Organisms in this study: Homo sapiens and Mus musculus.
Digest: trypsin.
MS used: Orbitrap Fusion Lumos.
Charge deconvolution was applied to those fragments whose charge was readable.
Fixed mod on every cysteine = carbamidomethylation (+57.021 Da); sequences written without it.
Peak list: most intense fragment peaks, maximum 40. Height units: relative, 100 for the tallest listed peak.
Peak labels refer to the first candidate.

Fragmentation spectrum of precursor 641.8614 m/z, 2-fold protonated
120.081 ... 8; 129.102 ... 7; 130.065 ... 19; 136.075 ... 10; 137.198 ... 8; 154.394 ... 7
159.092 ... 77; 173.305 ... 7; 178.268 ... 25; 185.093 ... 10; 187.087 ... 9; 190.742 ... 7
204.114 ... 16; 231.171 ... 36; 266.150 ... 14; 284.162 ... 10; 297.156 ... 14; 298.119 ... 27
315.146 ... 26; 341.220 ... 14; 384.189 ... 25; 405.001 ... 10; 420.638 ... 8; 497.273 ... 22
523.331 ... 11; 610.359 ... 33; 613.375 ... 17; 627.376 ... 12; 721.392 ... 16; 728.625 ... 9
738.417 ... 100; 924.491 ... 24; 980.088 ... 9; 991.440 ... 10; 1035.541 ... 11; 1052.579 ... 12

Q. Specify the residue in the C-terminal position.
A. Leucine or isoleucine (L/I).

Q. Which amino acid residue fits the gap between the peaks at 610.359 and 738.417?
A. Gap: 128.058 | Match: glutamine (Q) | Residue mass: 128.059

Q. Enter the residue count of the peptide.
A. 11 residues.

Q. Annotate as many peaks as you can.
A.
m/z 231.171: y(2) +VL
m/z 185.093: b(2) +SP
m/z 384.189: b(4) +AQ
m/z 497.273: b(5) +I
m/z 610.359: b(6) +L
m/z 738.417: b(7) +Q
m/z 924.491: b(8) +W
m/z 341.220: y(3)-H2O
m/z 721.392: b(7)-NH3
m/z 297.156: PAQ internal
m/z 315.146: QW internal
m/z 159.092: imm. W

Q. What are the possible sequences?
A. {"SPAQILQWQVL": "very strong"}